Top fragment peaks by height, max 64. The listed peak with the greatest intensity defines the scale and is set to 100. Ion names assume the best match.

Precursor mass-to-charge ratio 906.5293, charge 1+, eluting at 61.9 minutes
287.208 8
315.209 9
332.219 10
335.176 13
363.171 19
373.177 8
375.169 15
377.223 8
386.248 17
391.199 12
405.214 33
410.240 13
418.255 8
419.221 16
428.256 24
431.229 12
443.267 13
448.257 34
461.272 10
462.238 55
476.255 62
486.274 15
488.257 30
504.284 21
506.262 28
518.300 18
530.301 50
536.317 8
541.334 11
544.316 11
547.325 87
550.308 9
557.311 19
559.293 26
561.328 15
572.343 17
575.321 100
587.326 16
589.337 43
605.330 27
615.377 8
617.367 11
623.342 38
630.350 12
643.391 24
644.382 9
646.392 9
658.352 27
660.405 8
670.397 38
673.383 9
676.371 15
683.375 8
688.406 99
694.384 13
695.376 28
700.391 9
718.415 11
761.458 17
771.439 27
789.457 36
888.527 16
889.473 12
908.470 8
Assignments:
- 332.22: y3 +LTV
- 536.32: y5 +GF
- 623.34: y6 +S
- 694.38: y7 +A
- 428.26: b5
- 575.32: b6 +F
- 688.41: b7 +L
- 789.46: b8 +T
- 461.27: y4-H2O
- 518.30: y5-H2O
- 605.33: y6-H2O
- 676.37: y7-H2O
- 410.24: b5-H2O
- 557.31: b6-H2O
- 670.40: b7-H2O
- 771.44: b8-H2O
- 547.33: a6
- 660.41: a7
- 761.46: a8
- 888.53: prec-H2O
- 363.17: int. ASGF
- 405.21: int. SGFL
Peptide call: VLASGFLTV
Confidence: 99%
Next best: -
Modified residues: none
Share of listed intensity explained: 47%
Cleavages seen: 7 of 8
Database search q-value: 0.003
Protein: Alpha-tocopherol transfer protein-like (TTPAL, Q9BTX7)
Species: Homo sapiens
Measured neutral mass: 905.522 Da

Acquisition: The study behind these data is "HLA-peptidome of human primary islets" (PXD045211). Organism(s): Homo sapiens. Sample conditions: material: pancreatic islets; clinical group: non-diabetic donor; treatment: none (untreated); extract: HLA class I-bound peptides (W6/32 immunoprecipitation). The samples were not digested with a protease. The experiment used timsTOF SCP as its mass spectrometer.